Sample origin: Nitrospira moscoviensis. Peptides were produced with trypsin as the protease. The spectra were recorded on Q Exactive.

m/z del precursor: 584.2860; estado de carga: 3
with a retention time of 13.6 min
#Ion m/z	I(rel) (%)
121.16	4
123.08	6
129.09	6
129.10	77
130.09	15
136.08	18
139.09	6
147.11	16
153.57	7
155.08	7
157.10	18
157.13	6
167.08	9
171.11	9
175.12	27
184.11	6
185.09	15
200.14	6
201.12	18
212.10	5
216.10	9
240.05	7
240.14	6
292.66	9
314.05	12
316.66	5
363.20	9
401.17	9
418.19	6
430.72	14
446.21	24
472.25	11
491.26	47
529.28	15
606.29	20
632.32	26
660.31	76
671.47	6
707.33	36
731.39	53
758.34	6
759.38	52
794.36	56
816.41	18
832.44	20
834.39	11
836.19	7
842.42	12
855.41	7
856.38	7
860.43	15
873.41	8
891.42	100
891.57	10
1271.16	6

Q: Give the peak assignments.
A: 175.12: y1; 363.20: y3; 491.26: y4; 606.29: y5; 707.33: y6; 794.36: y7; 891.42: y8; 446.21: y8^2; 472.25: b4; 529.28: b5; 660.31: b6; 759.38: b7; 860.43: b8; 430.72: b8^2; 873.41: y8-18; 842.42: b8-18; 632.32: a6; 731.39: a7; 832.44: a8; 157.10: int PS-28; 167.08: int PS-18; 185.09: int PS; 201.12: int VT; 216.10: int QS; 401.17: int PSTD

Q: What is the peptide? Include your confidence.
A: SRVEGMVTPSTDQSTR (prob. 99%)